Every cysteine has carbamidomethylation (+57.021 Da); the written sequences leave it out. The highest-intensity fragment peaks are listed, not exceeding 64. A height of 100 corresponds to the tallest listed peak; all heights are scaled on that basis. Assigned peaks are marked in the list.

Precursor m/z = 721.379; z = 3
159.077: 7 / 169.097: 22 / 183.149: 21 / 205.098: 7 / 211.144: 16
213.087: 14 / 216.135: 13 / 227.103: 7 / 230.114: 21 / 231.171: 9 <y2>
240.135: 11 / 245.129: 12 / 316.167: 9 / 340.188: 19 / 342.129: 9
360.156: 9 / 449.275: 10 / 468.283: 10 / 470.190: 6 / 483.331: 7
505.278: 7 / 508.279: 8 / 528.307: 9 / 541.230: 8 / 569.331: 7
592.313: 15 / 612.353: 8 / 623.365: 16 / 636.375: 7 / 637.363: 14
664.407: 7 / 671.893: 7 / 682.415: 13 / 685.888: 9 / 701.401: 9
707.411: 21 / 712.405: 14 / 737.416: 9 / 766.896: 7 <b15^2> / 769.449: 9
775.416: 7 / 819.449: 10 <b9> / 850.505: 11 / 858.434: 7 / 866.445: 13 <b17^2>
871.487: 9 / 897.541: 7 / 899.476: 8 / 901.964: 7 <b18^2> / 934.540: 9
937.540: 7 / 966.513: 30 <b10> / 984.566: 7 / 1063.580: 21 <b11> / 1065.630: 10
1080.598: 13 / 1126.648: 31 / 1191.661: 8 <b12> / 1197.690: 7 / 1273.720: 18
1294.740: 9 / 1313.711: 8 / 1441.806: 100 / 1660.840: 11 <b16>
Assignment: GGIGIIHGNFPKPEDQAAEVL (0.90)
Theoretical neutral mass: 2161.1168 Da | Intensity explained: 14% | Neutral mass: 2161.115 Da

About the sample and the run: The specimen is from Caenorhabditis elegans. The proteins had been digested by chymotrypsin.